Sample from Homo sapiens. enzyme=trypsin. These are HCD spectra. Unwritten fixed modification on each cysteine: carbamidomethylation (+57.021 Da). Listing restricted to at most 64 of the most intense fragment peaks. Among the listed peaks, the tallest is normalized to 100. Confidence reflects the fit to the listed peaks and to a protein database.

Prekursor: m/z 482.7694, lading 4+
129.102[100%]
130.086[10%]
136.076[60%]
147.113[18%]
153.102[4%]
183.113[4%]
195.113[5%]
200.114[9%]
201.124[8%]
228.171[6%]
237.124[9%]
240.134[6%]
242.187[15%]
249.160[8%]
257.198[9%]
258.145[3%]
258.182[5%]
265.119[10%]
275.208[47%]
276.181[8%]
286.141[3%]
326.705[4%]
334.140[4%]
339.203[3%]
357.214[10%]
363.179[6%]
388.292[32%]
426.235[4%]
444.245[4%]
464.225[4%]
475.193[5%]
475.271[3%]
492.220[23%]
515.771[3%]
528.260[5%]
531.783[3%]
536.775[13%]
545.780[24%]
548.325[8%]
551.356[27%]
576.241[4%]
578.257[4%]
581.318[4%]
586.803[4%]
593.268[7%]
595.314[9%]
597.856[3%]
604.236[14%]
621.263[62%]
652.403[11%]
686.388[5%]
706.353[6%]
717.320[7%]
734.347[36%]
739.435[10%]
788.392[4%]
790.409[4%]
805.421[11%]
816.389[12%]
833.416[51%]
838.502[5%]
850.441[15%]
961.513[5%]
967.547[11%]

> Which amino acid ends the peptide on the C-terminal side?
Lysine (K)

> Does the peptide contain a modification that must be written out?
Modified: yes (carbamylation on the N-terminus).

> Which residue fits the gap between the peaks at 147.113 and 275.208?
Measured gap 128.095 versus residue mass 128.095: a match to lysine (K).

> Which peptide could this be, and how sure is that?
[Carbamyl]-RYEEIVKEVSTYIKK [99%]

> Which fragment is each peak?
129.102 = y1-H2O | 130.086 = y1-NH3 | 136.076 = imm. Y | 147.113 = y1 | 200.114 = b1 | 228.171 = internal VK | 237.124 = internal TY-CO | 240.134 = internal KE-H2O | 242.187 = internal IK | 257.198 = y2-H2O | 258.145 = internal KE | 258.182 = y2-NH3 | 265.119 = internal TY | 275.208 = y2 | 276.181 = y4++ | 326.705 = y5++ | 339.203 = internal VKE-H2O | 357.214 = internal VKE | 363.179 = b2 | 388.292 = y3 | 444.245 = internal KEVS | 464.225 = a3 | 475.193 = b3-NH3 | 475.271 = y8-H2O++ | 492.220 = b3 | 536.775 = b8-H2O++ | 545.780 = b8++ | 548.325 = y9++ | 551.356 = y4 | 586.803 = b9-NH3++ | 593.268 = a4 | 595.314 = b9++ | 597.856 = y10++ | 604.236 = b4-NH3 | 621.263 = b4 | 652.403 = y5 | 706.353 = a5 | 717.320 = b5-NH3 | 734.347 = b5 | 739.435 = y6 | 805.421 = a6 | 816.389 = b6-NH3 | 833.416 = b6 | 838.502 = y7 | 961.513 = b7 | 967.547 = y8

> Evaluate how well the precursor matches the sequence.
Error +3.6 ppm vs. calculated m/z 482.7676.

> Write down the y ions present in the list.
y1, y2, y3, y4, y5, y6, y7, y8, y9 and y10.

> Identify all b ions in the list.
b1, b2, b3, b4, b5, b6, b7, b8 and b9.

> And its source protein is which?
Elongation factor 1-alpha 1 (EEF1A1, P68104), residues 166 to 180; it is shared, with other genes numbering 1.